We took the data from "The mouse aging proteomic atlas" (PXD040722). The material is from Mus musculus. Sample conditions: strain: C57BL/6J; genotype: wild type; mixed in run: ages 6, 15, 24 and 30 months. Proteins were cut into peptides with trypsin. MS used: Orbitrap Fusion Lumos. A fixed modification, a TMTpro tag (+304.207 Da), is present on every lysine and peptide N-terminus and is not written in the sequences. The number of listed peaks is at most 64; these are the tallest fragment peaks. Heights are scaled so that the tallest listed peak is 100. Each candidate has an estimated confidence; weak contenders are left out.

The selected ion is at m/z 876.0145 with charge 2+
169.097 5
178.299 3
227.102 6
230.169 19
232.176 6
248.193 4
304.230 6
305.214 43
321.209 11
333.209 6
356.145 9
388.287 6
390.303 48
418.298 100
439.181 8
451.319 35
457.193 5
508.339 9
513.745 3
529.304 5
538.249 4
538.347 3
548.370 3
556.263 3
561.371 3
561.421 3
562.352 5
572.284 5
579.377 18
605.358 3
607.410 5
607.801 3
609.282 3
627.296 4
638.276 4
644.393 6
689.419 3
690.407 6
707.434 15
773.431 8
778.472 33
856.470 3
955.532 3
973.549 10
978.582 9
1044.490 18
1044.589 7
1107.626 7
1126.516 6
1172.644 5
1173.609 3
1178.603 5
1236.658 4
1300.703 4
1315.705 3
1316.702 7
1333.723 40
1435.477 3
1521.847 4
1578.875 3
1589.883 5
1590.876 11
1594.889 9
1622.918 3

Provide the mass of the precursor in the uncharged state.
1750.014 Da, i.e. (m/z − 1.00728) × 2.

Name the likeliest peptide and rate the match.
1. LPEETVAQQK, 99%

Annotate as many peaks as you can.
227.102 is internal PE | 305.214 is tag ion | 356.145 is internal PEE | 390.303 is a1 | 418.298 is b1 | 451.319 is y1 | 457.193 is internal PEET | 556.263 is internal PEETV | 562.352 is y2-17 | 579.377 is y2 | 627.296 is internal PEETVA | 644.393 is b3 | 689.419 is y3-18 | 690.407 is y3-17 | 707.434 is y3 | 773.431 is b4 | 778.472 is y4 | 856.470 is b5-18 | 955.532 is b6-18 | 973.549 is b6 | 978.582 is y6 | 1044.589 is b7 | 1107.626 is y7 | 1172.644 is b8 | 1236.658 is y8 | 1300.703 is b9 | 1315.705 is y9-18 | 1316.702 is y9-17 | 1333.723 is y9

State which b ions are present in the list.
b1, b3, b4, b6, b7, b8 and b9.

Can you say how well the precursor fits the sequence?
Against the calculated m/z of 876.0134, the error is +1.3 ppm.

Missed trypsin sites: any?
Zero missed sites.

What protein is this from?
Ladinin-1 (Lad1, P57016), residues 171 to 180.